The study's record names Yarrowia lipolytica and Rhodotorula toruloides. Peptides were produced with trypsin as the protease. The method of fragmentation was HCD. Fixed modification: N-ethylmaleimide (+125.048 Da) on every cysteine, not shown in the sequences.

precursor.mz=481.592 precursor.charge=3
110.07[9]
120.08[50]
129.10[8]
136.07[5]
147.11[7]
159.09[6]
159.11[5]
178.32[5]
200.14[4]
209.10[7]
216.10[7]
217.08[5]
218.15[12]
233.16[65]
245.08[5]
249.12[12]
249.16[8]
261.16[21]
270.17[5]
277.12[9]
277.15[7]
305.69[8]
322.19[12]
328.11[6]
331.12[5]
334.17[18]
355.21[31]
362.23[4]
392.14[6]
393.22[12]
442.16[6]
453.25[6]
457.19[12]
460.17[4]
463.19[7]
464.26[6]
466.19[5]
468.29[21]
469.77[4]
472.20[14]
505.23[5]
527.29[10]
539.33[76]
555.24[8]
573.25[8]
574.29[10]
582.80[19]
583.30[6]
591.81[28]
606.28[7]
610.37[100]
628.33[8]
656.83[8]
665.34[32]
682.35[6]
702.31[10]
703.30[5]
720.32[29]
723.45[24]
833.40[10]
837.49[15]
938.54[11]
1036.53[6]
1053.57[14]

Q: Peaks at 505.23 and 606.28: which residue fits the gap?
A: Here the gap is 101.05, a match for threonine (T) with its residue mass of 101.05.

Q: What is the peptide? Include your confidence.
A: LFEDTNLAAIHAK
Assignment confidence: 99%
Runners-up: none

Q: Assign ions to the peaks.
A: 110.07 -> immonium H | 120.08 -> immonium F | 129.10 -> y1-H2O | 147.11 -> y1 | 200.14 -> y2-H2O | 209.10 -> int HA | 216.10 -> int TN | 217.08 -> int DT | 218.15 -> y2 | 233.16 -> a2 | 245.08 -> int ED | 249.12 -> int FE-CO | 261.16 -> b2 | 270.17 -> y5++ | 277.12 -> int FE | 305.69 -> y6++ | 322.19 -> int AIH | 331.12 -> int DTN | 355.21 -> y3 | 362.23 -> y7++ | 392.14 -> int FED | 393.22 -> int AAIH | 460.17 -> int EDTN | 468.29 -> y4 | 469.77 -> y9++ | 505.23 -> b4 | 527.29 -> y10++ | 539.33 -> y5 | 582.80 -> y11-H2O++ | 583.30 -> y11-NH3++ | 591.81 -> y11++ | 606.28 -> b5 | 610.37 -> y6 | 656.83 -> y12-NH3++ | 665.34 -> y12++ | 702.31 -> b6-H2O | 703.30 -> b6-NH3 | 720.32 -> b6 | 723.45 -> y7 | 833.40 -> b7 | 837.49 -> y8 | 938.54 -> y9 | 1036.53 -> y10-NH3 | 1053.57 -> y10

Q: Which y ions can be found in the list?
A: y1, y2, y3, y4, y5, y6, y7, y8, y9, y10, y11 and y12.

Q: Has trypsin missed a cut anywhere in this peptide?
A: Zero.

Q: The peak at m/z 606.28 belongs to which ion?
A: The m/z 606.28 peak is b5, meaning the first 5 residues (LFEDT), charge 1+.